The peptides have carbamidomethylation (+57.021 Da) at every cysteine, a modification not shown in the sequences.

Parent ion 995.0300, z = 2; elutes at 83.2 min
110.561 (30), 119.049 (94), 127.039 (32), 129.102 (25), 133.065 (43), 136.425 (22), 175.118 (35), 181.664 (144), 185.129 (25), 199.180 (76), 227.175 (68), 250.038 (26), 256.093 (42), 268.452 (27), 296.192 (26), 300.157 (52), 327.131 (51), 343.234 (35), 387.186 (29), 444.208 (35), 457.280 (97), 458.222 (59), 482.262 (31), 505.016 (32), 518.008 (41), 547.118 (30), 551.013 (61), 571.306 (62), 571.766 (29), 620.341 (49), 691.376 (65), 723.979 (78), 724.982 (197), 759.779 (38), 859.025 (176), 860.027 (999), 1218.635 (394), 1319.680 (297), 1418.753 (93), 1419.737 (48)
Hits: {"LLADSAVTPTTEVAYNPVK": "90%"}
Error: -0.6 ppm; Bond coverage: 8 of 18; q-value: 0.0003; Protein: DNA ADP-ribosyl transferase (darT, O53604); Position in protein: 46-64; Observed mass: 1988.045 Da
Peaks accounted for:
ion	m/z
y11	1218.635
y12	1319.680
y4	457.280
y13	1418.753
a2	199.180
b2	227.175
y6	691.376
b6	571.306
internal-LAD	300.157
y5	620.341
y3	343.234
b5-H2O	482.262
internal-LADS	387.186
y1-H2O	129.102

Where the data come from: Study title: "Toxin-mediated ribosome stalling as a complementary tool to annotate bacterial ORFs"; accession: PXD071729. The sample was obtained from Mycobacterium tuberculosis H37Rv. Protease for the digest: trypsin. The instrument in this experiment was Orbitrap Eclipse.